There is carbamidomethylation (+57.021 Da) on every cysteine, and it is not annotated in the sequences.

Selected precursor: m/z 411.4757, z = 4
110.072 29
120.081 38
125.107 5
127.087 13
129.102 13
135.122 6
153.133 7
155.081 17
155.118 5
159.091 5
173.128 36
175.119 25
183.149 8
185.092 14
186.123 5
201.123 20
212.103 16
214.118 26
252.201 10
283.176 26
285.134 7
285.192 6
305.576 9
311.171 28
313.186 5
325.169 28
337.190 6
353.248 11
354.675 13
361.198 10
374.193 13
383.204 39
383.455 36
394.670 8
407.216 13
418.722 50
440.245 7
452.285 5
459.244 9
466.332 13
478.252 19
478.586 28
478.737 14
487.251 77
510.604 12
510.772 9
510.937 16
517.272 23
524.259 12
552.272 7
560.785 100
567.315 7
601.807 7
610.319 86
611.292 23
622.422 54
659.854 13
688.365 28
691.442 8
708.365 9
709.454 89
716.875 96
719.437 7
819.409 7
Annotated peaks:
mz,ion
175.119,y1 +R
517.272,y5
337.190,y6^2 +R
418.722,y7^2 +Y
487.251,y8^2 +H
325.169,y8^3
560.785,y9^2 +F
374.193,y9^3
610.319,y10^2 +V
407.216,y10^3
659.854,y11^2 +V
688.365,y12^2 +G
459.244,y12^3
716.875,y13^2 +G
478.252,y13^3
510.604,y14^3 +P
383.204,y14^4
819.409,y7-NH3
478.737,y8-NH3^2
552.272,y9-NH3^2
601.807,y10-NH3^2
708.365,y13-NH3^2
183.149,a2
127.087,PG-CO internal
155.081,PG internal
212.103,PGG internal
214.118,GGV internal
285.134,FH internal
311.171,PGGV internal
313.186,GGVV internal
110.072,H immonium
120.081,F immonium
383.455,y14^4+i
478.586,y13^3+i
510.937,y14^3+i
Interpretation: LPGGVVFHYRPGSTR
Confidence: very strong
Monoisotopic mass: 1641.8740 Da | Error: -0.2 ppm | Explained intensity: 68% | Bond coverage: 11 of 14 | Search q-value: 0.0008 | Source protein: Aggrecan core protein (Acan, Q61282) | Species: Mus musculus | Neutral mass: 1641.874 Da

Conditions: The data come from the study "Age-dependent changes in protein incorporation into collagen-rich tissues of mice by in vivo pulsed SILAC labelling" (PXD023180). Sample from Mus musculus. Experimental condition: treatment: pulsed SILAC heavy lysine diet. Digestion protease: trypsin. Peptide fragmentation: HCD.